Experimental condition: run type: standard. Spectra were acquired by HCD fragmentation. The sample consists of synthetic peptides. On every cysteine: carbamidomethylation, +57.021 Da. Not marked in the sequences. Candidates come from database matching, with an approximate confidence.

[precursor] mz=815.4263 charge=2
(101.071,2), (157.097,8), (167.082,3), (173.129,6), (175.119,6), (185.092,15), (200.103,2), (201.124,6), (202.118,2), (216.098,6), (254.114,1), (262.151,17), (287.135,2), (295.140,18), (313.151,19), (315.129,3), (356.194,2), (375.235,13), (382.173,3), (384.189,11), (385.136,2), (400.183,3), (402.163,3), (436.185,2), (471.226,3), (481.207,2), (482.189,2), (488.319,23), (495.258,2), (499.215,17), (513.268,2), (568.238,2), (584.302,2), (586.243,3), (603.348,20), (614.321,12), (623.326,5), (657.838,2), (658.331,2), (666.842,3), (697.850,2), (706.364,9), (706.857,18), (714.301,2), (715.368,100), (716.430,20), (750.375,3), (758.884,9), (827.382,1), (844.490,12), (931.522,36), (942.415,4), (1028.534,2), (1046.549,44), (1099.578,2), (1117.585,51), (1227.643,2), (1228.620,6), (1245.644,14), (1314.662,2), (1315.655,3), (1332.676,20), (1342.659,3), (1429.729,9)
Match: LSPSQADSQLDLLSR
Reliability: confident
Theoretical neutral mass: 1628.8370 Da; Precursor error: +0.7 ppm; Matched intensity: 95%; Backbone bonds with an ion: 14 of 14; Neutral mass: 1628.838 Da; Order taken from the database: none
Labelled peaks:
| m/z | ion |
|---|---|
| 175.119 | y1 |
| 262.151 | y2 |
| 375.235 | y3 |
| 488.319 | y4 |
| 603.348 | y5 |
| 716.430 | y6 |
| 844.490 | y7 |
| 931.522 | y8 |
| 1046.549 | y9 |
| 1117.585 | y10 |
| 1245.644 | y11 |
| 623.326 | y11 2+ |
| 1332.676 | y12 |
| 666.842 | y12 2+ |
| 1429.729 | y13 |
| 715.368 | y13 2+ |
| 758.884 | y14 2+ |
| 201.124 | b2 |
| 513.268 | b5 |
| 584.302 | b6 |
| 1028.534 | y9-H2O |
| 1099.578 | y10-H2O |
| 1227.643 | y11-H2O |
| 1228.620 | y11-NH3 |
| 614.321 | y11-H2O 2+ |
| 1314.662 | y12-H2O |
| 1315.655 | y12-NH3 |
| 657.838 | y12-H2O 2+ |
| 658.331 | y12-NH3 2+ |
| 706.364 | y13-H2O 2+ |
| 706.857 | y13-NH3 2+ |
| 750.375 | y14-NH3 2+ |
| 495.258 | b5-H2O |
| 173.129 | a2 |
| 157.097 | int(SP-CO) |
| 167.082 | int(SP-H2O) |
| 185.092 | int(SP) |
| 200.103 | int(QA) |
| 216.098 | int(SQ) |
| 287.135 | int(SQA) |
| 295.140 | int(PSQ-H2O) |
| 313.151 | int(PSQ) |
| 315.129 | int(QAD) |
| 384.189 | int(PSQA) |
| 400.183 | int(SPSQ) |
| 402.163 | int(SQAD) |
| 499.215 | int(PSQAD) |
| 586.243 | int(PSQADS) |
| 101.071 | Imm-Q |